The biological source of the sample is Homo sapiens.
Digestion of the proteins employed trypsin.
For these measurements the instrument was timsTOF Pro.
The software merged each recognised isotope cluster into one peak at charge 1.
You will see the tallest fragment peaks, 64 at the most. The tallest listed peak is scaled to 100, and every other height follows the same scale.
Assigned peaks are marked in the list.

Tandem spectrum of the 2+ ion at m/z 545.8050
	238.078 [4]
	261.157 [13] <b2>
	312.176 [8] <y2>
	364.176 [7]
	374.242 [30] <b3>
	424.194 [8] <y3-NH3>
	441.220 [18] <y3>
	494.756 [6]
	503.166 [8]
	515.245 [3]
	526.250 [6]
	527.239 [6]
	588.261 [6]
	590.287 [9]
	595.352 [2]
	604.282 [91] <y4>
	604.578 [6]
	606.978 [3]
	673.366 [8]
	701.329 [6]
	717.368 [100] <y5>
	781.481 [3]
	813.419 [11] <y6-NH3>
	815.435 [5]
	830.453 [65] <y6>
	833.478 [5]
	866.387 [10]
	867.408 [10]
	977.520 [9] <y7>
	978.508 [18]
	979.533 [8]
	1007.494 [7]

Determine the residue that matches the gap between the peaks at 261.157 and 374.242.
For a gap of 113.085, the match is leucine or isoleucine (L/I), with residue mass 113.084.

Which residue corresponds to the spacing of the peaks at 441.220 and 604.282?
Gap of 163.062 observed, consistent with residue mass 163.063 for tyrosine (Y).

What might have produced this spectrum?
LFLIYEHR 99%

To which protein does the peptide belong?
Heparin cofactor 2 (SERPIND1, P05546), residues 476 to 483.